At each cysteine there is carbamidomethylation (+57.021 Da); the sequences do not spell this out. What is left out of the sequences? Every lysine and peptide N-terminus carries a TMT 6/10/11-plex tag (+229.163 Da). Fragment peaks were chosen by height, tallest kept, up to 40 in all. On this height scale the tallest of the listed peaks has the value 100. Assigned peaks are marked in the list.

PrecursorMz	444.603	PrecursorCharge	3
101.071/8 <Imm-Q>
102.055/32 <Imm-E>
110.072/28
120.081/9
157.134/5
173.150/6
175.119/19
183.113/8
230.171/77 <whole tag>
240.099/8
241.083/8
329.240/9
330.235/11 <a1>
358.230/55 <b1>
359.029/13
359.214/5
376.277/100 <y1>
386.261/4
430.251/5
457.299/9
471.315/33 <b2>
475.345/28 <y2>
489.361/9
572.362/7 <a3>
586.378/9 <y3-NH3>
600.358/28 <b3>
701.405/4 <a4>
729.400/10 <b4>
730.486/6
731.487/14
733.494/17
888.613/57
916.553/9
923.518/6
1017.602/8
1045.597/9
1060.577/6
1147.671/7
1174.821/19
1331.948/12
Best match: QLEEQVK (high)
Modified residues: only the fixed ones
Share of listed intensity explained: 56%
Bonds covered: 6 of 6
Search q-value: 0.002
Source protein: KN motif and ankyrin repeat domain-containing protein 2 (KANK2, Q63ZY3)
Protein's organism: Homo sapiens
Observed mass: 1330.787 Da

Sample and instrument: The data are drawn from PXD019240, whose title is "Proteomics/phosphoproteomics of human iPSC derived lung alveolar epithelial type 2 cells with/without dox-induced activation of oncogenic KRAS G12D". This one is from Homo sapiens. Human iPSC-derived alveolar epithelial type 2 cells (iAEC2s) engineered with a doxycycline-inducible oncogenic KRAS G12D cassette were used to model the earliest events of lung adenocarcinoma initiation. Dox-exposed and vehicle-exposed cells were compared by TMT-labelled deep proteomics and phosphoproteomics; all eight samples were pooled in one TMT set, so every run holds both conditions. Experimental condition: strain: iPSC line with NKX2-1 GFP and SFTPC tdTomato reporters; material: iPSC-derived alveolar epithelial type 2 cells; genotype: doxycycline-inducible KRAS G12D in AAVS1; extract: whole proteome; tmt mix: doxycycline vs vehicle. enzyme=trypsin. Instrument = Q Exactive HF-X. Fragments with a clear isotope pattern were recalculated as singly charged ions.